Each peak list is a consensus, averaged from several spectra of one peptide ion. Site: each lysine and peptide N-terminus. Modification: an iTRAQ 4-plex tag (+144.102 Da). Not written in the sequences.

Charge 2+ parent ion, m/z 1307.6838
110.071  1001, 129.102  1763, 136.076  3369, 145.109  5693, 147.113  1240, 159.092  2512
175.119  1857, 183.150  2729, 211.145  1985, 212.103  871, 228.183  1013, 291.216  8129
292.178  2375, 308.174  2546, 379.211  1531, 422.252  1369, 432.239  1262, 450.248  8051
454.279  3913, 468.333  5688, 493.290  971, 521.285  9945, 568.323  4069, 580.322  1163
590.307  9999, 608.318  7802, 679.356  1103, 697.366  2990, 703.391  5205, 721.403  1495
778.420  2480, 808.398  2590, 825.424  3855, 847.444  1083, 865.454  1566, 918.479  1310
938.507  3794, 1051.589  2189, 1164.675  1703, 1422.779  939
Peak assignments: 590.307 b(5)-18, 521.285 b(4), 291.216 y(1), 450.248 b(3), 608.318 b(5), 145.109 cleaved tag, 703.391 b(6)-18, 568.323 y(3), 454.279 y(2), 825.424 y(5), 938.507 y(6), 136.076 immonium Y, 697.366 y(4), 808.398 y(5)-17, 778.420 b(7), 292.178 b(1), 1051.589 y(7), 1164.675 y(8), 865.454 b(8), 379.211 b(2), 721.403 b(6), 422.252 a(3), 918.479 b(9)-18, 432.239 b(3)-18, 580.322 a(5), 679.356 y(4)-18, 847.444 b(8)-18, 493.290 a(4)
Peptide call: FSAASIGSAQEGAELLLQENYK (prob. 99%)
PTMs: only the fixed ones
Elemental formula: C110[13C]6H184N28[15N]2O38
Calculated mass: 2613.3530 Da
Matched intensity: 81%

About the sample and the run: Organism: Plasmodium falciparum. Ions fragmented via HCD.